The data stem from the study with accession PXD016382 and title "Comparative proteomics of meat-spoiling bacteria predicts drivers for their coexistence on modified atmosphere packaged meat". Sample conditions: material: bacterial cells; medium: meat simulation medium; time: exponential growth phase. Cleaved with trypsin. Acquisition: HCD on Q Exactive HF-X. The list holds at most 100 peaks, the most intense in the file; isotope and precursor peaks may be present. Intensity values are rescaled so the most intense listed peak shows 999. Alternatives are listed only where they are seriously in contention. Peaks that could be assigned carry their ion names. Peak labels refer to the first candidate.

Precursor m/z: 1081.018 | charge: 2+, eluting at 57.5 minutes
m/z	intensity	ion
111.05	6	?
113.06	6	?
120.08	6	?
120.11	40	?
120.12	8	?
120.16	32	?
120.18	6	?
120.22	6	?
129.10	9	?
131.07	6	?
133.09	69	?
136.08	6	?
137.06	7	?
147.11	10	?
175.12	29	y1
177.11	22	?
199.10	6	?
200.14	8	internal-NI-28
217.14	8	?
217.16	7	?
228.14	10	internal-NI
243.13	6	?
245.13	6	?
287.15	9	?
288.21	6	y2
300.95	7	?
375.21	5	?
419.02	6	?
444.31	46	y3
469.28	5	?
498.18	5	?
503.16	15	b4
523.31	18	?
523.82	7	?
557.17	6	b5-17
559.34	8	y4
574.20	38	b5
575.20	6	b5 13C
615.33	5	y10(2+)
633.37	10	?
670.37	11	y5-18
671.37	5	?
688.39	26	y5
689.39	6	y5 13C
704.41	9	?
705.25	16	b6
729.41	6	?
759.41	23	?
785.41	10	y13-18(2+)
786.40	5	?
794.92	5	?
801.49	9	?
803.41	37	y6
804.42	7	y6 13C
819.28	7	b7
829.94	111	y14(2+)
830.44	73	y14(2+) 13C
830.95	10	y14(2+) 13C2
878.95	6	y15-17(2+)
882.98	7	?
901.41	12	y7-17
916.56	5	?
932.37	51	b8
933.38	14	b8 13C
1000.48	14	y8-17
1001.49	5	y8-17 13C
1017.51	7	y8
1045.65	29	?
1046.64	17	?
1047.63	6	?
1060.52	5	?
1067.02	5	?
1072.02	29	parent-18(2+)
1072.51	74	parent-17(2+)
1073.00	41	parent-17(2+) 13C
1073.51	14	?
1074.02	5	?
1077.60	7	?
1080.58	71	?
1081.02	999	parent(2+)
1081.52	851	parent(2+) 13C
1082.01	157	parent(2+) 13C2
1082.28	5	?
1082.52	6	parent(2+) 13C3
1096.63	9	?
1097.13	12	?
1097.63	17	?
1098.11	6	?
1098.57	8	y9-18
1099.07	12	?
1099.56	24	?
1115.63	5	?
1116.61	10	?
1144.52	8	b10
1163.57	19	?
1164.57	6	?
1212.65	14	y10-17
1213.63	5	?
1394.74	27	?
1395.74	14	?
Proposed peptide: [Formyl]-MNNDAMNILVVDDEDRIR, probability 0.80 or other, probability 0.20
Neutral mass: 2160.021 Da